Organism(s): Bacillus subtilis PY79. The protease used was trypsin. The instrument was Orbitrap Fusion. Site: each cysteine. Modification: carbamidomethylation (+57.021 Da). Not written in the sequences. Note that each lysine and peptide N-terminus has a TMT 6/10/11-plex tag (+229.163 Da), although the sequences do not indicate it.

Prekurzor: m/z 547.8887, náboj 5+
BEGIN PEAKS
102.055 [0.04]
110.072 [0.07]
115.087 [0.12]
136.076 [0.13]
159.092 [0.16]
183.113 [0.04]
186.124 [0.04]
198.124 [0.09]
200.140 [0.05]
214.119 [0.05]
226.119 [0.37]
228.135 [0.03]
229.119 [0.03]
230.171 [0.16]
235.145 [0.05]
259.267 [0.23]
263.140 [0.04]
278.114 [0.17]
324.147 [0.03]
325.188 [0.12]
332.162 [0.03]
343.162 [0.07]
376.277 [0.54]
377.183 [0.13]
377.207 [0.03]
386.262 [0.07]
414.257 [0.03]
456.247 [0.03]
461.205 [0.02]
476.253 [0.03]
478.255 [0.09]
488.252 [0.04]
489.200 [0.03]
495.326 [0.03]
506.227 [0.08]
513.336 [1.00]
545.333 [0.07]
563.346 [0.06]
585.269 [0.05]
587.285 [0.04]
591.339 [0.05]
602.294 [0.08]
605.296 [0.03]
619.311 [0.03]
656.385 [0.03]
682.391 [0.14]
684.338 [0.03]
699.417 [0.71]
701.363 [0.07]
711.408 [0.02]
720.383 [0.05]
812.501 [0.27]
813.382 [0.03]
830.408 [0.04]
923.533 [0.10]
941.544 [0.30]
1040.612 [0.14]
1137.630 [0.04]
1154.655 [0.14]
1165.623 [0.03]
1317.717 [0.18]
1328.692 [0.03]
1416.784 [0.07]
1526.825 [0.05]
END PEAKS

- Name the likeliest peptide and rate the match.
  * M[Oxidation]TIETGSEPQVYNVEIWHK (firm, 99%)

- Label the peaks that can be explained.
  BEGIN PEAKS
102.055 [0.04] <imm(E)>
110.072 [0.07] <imm(H)>
115.087 [0.12] <unknown>
136.076 [0.13] <imm(Y)>
159.092 [0.16] <imm(W)>
183.113 [0.04] <unknown>
186.124 [0.04] <internal NV-CO>
198.124 [0.09] <internal PQ-CO>
200.140 [0.05] <internal QV-CO>
214.119 [0.05] <internal NV>
226.119 [0.37] <internal PQ>
228.135 [0.03] <internal QV>
229.119 [0.03] <internal VE>
230.171 [0.16] <intact tag>
235.145 [0.05] <internal VY-CO>
259.267 [0.23] <unknown>
263.140 [0.04] <internal VY>
278.114 [0.17] <internal YN>
324.147 [0.03] <internal WH>
325.188 [0.12] <internal PQV>
332.162 [0.03] <unknown>
343.162 [0.07] <internal NVE>
376.277 [0.54] <y1>
377.183 [0.13] <internal VYN>
377.207 [0.03] <b1>
386.262 [0.07] <unknown>
414.257 [0.03] <b2-CH4SO>
456.247 [0.03] <internal NVEI>
461.205 [0.02] <unknown>
476.253 [0.03] <internal VYNV>
478.255 [0.09] <b2>
488.252 [0.04] <internal PQVY>
489.200 [0.03] <unknown>
495.326 [0.03] <y2-H2O>
506.227 [0.08] <internal YNVE>
513.336 [1.00] <y2>
545.333 [0.07] <unknown>
563.346 [0.06] <a3>
585.269 [0.05] <unknown>
587.285 [0.04] <unknown>
591.339 [0.05] <b3>
602.294 [0.08] <internal PQVYN>
605.296 [0.03] <unknown>
619.311 [0.03] <unknown>
656.385 [0.03] <b4-CH4SO>
682.391 [0.14] <y3-NH3>
684.338 [0.03] <unknown>
699.417 [0.71] <y3>
701.363 [0.07] <internal PQVYNV>
711.408 [0.02] <unknown>
720.383 [0.05] <b4>
812.501 [0.27] <y4>
813.382 [0.03] <unknown>
830.408 [0.04] <unknown>
923.533 [0.10] <y5-H2O>
941.544 [0.30] <y5>
1040.612 [0.14] <y6>
1137.630 [0.04] <y7-NH3>
1154.655 [0.14] <y7>
1165.623 [0.03] <unknown>
1317.717 [0.18] <y8>
1328.692 [0.03] <unknown>
1416.784 [0.07] <y9>
1526.825 [0.05] <y10-H2O>
END PEAKS

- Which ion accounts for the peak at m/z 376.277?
  m/z 376.277 corresponds to y1, i.e. the last residue (K), charge 1+.

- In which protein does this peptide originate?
  Sporulation protein YdcC (ydcC, P96619), residues 52 to 70.